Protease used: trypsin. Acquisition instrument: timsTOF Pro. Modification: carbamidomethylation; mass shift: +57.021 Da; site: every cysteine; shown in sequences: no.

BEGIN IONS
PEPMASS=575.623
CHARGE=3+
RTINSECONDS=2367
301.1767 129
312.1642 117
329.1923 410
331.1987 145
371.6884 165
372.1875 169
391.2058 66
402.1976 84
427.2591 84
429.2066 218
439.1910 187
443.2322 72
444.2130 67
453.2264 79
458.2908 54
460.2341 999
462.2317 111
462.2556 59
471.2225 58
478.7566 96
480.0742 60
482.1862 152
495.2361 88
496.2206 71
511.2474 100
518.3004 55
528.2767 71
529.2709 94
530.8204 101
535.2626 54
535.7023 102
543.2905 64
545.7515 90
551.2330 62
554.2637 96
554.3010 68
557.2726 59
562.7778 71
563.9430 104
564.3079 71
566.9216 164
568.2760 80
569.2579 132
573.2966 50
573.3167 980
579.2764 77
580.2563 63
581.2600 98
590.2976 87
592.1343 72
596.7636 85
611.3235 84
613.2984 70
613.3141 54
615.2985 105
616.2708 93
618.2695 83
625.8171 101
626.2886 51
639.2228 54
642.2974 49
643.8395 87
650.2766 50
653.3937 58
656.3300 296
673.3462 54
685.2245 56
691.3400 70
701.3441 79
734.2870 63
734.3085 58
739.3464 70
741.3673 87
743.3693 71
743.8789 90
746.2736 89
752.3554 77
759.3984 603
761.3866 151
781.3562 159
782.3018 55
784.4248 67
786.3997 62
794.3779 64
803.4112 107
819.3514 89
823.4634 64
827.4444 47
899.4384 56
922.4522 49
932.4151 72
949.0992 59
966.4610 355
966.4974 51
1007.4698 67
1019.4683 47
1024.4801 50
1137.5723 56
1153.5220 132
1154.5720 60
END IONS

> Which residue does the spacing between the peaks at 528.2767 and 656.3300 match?
They sit 128.0533 apart, and that matches glutamine (Q) (residue mass 128.0586).

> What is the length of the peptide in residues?
The peptide is 14 residues long.

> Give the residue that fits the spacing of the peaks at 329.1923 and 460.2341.
Delta = 131.0418; match: methionine (M) (residue mass 131.0405).

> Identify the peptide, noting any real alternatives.
GKENVQFYWIMPGR
Assignment confidence: 0.99
Lower-ranked matches: none close

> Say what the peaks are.
* 312.1642 = y3-NH3
* 329.1923 = y3
* 371.6884 = y6-NH3(2+)
* 372.1875 = int KEN
* 429.2066 = b4
* 453.2264 = y7-NH3(2+)
* 460.2341 = y4
* 511.2474 = b5-NH3
* 528.2767 = b5
* 535.2626 = y8(2+)
* 573.3167 = y5
* 656.3300 = b6
* 759.3984 = y6
* 803.4112 = b7
* 922.4522 = y7
* 966.4610 = b8

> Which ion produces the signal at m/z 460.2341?
The annotation at m/z 460.2341 is y4, which stands for the last 4 residues (MPGR), charge 1+.